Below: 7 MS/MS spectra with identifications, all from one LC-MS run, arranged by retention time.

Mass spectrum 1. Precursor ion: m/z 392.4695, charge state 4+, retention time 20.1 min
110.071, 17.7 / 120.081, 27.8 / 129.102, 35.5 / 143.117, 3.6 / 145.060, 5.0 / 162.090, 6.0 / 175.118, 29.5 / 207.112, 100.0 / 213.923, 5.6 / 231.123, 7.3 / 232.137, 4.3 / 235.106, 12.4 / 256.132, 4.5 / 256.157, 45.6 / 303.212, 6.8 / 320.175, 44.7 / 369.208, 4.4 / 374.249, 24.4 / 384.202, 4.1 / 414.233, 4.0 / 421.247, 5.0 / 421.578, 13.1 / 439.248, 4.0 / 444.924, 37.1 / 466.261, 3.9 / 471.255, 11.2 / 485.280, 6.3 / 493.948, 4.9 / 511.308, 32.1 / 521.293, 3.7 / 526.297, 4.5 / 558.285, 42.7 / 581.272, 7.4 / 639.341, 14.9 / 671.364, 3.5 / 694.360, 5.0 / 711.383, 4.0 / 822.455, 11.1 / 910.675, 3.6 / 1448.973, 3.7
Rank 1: SFAHRSELKHAKR
Assignment confidence: 99%
Modifications: none
Calculated monoisotopic mass: 1565.8539 Da
Bonds covered: 7 of 12
Ion assignments: 207.112 a2 | 256.157 y4^2 | 444.924 y11^3 | 511.308 y4 | 175.118 y1 | 120.081 F immonium | 374.249 y3 | 110.071 H immonium | 235.106 b2 | 303.212 y2 | 421.247 y10^3 | 493.948 y12^3

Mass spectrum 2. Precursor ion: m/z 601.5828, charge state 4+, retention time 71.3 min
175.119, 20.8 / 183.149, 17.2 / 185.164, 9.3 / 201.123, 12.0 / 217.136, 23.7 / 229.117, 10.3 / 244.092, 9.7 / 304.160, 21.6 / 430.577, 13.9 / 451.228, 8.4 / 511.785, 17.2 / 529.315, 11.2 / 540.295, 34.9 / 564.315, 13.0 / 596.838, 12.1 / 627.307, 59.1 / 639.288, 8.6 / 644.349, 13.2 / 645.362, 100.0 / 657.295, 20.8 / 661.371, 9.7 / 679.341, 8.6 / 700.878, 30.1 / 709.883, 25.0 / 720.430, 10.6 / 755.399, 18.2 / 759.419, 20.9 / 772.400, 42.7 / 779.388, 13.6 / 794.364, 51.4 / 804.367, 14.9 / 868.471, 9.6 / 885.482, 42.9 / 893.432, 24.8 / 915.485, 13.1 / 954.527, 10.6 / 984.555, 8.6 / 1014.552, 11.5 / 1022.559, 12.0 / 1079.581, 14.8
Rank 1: KMGLVDQLVEPLGPGLKPPEER as its M+1 isotope
Assignment confidence: 90%
Modifications: none
Calculated monoisotopic mass: 2401.3039 Da
Bonds covered: 12 of 21
Ion assignments: 645.362 y12^2 | 627.307 y5 | 885.482 b8 | 772.400 b7 | 540.295 y10^2 | 700.878 y13-18^2 | 709.883 y13^2 | 304.160 y2 | 759.419 y14^2 | 175.119 y1 | 755.399 y6 | 511.785 y9^2 | 1079.581 y10 | 430.577 y12^3 | 596.838 y11^2 | 1022.559 y9 | 201.123 internal VE-28 | 529.315 b5 | 229.117 internal VE | 244.092 internal DQ | 984.555 b9

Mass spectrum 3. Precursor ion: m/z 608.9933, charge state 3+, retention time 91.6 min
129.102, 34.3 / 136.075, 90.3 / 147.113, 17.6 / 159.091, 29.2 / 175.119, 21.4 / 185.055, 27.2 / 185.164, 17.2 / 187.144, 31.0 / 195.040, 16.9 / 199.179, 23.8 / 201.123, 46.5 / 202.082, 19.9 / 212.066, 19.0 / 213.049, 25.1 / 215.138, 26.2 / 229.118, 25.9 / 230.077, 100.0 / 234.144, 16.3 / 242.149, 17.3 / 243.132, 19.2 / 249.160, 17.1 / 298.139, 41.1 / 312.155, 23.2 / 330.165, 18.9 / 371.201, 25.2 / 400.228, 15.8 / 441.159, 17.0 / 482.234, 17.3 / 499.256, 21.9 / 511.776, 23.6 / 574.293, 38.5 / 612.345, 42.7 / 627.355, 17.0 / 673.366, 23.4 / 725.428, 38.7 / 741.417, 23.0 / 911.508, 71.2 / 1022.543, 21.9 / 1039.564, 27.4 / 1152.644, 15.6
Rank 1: DNIDITLQWLIQHSK as its M+1 isotope
Assignment confidence: 90%
Modifications: none
Calculated monoisotopic mass: 1822.9577 Da
Bonds covered: 11 of 14
Ion assignments: 230.077 b2 | 911.508 y7 | 201.123 internal ID-28 | 612.345 y5 | 725.428 y6 | 129.102 y1-18 | 187.144 internal IT-28 | 159.091 W immonium | 1039.564 y8 | 215.138 internal IT | 229.118 internal ID | 371.201 y3 | 213.049 b2-17 | 511.776 y8-17^2 | 312.155 internal DIT-18 | 499.256 y4 | 1022.543 y8-17 | 202.082 a2 | 212.066 b2-18 | 330.165 internal DIT | 147.113 y1 | 482.234 y4-17 | 242.149 internal LQ | 627.355 y10^2 | 441.159 b4-17 | 234.144 y2 | 1152.644 y9

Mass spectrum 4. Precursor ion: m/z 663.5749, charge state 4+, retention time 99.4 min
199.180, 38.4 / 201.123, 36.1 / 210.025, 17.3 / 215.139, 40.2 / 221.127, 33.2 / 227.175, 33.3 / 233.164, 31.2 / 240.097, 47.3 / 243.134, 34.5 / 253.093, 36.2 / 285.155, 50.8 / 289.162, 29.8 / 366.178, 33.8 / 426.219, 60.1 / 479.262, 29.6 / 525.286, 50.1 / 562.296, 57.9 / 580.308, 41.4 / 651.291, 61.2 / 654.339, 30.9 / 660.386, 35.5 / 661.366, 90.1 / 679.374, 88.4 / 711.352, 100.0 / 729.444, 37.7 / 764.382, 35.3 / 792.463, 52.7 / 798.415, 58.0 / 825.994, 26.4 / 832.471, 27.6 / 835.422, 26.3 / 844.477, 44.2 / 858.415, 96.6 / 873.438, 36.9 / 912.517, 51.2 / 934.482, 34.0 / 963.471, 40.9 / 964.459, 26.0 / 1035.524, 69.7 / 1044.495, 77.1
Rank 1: HDIITVLEQQENWWFGEVHGGR as its M+1 isotope
Assignment confidence: 90%
Modifications: none
Calculated monoisotopic mass: 2649.2724 Da
Bonds covered: 13 of 21
Ion assignments: 711.352 y7 | 858.415 y8 | 661.366 b6-18 | 679.374 b6 | 1044.495 y9 | 426.219 y4 | 562.296 b5-18 | 792.463 b7 | 525.286 y5 | 580.308 b5 | 215.139 internal IT | 199.180 internal II-28 | 253.093 b2 | 201.123 internal TV | 243.134 internal LE | 366.178 b3 | 227.175 internal II | 654.339 y6 | 289.162 y3 | 479.262 b4

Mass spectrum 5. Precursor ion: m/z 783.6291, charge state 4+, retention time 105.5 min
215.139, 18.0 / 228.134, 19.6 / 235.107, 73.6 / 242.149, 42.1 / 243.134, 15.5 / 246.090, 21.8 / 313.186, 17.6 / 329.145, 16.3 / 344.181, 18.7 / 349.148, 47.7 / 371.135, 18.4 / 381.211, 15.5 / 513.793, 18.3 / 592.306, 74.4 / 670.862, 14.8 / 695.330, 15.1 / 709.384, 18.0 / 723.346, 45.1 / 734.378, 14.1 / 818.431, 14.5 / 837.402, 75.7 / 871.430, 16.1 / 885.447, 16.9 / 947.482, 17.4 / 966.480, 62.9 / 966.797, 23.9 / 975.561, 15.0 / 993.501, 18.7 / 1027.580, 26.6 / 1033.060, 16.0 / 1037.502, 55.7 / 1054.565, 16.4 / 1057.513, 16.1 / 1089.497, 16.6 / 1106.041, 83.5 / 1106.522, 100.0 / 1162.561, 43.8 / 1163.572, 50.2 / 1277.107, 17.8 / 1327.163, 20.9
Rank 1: AYNMVDIIHSVVDEREFFEIMPNYAK as its M+1 isotope
Assignment confidence: 90%
Modifications: none
Calculated monoisotopic mass: 3129.4940 Da
Bonds covered: 9 of 25
Ion assignments: 1106.041 y18^2 | 837.402 y13^2 | 592.306 y5 | 235.107 b2 | 1037.502 y17^2 | 349.148 b3 | 723.346 y6 | 1162.561 y19^2 | 246.090 internal NM | 215.139 internal EI-28 | 1057.513 b9 | 243.134 internal EI | 381.211 y3

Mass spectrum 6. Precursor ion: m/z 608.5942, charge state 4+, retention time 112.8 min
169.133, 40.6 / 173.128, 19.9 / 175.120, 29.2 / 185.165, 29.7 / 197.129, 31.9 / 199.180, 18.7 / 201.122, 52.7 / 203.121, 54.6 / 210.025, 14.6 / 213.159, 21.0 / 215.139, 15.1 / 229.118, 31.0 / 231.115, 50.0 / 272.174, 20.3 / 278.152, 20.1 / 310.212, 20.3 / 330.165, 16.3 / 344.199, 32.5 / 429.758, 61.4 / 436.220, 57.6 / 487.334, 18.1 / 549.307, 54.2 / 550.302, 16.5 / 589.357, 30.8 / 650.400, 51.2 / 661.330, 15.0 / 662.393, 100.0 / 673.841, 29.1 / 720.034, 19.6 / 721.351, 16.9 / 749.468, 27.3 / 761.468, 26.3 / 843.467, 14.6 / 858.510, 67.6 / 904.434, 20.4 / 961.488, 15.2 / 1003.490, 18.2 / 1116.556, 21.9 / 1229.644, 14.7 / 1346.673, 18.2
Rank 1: VMLVNSMNTVKELLPVLISAMK as its M+1 isotope
Assignment confidence: 90%
Modifications: none
Calculated monoisotopic mass: 2429.3460 Da
Bonds covered: 8 of 21
Ion assignments: 662.393 y6 | 858.510 y8 | 429.758 y8^2 | 436.220 y4 | 203.121 a2 | 549.307 y5 | 201.122 internal TV | 231.115 b2 | 169.133 internal PV-28 | 344.199 b3 | 197.129 internal PV | 185.165 internal LV-28 | 673.841 b12^2 | 213.159 internal LV | 310.212 internal LPV | 278.152 y2 | 173.128 internal TV-28 | 1346.673 b12

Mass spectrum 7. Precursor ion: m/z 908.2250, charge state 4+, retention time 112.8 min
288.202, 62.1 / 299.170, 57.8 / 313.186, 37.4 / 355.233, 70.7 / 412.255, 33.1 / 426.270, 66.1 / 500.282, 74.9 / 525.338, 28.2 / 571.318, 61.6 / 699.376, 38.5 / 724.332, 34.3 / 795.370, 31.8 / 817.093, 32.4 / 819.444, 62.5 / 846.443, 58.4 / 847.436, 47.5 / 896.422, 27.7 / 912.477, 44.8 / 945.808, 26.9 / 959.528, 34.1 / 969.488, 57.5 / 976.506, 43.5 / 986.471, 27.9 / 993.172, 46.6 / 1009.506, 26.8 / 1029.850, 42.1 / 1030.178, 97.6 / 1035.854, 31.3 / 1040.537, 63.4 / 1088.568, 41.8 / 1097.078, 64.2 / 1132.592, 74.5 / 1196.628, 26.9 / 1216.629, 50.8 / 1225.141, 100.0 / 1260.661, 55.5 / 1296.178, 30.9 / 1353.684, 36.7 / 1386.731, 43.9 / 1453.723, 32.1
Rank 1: ILQAVQAAEDAAGQALQQADHTWATVVRQGLVDR
Assignment confidence: 99%
Modifications: none
Calculated monoisotopic mass: 3628.8710 Da
Bonds covered: 17 of 33
Ion assignments: 1225.141 y22^2 | 1132.592 y20^2 | 355.233 b3 | 426.270 b4 | 1097.078 y19^2 | 1040.537 y18^2 | 819.444 y14^2 | 299.170 internal QAV | 969.488 y27^3 | 1260.661 y23^2 | 1216.629 y22-17^2 | 993.172 y28^3 | 912.477 y16^2 | 976.506 y17^2 | 1088.568 y19-17^2 | 313.186 internal LQA | 1353.684 y25^2 | 412.255 internal LQAV | 817.093 y22^3 | 1453.723 y27^2 | 1035.854 y29^3 | 1296.178 y24^2 | 525.338 b5 | 1196.628 y21^2 | 945.808 y26^3

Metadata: organism=Homo sapiens. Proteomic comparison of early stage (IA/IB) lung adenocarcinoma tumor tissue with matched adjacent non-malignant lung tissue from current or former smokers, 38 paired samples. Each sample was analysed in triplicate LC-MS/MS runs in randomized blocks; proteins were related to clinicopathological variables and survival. Recorded for this sample: material: lung tissue; clinical group: lung adenocarcinoma tumor; method: nanoLC-MS/MS, Q Exactive Plus, data-dependent, label-free. For digestion, trypsin was used. Fragment ions were generated by HCD.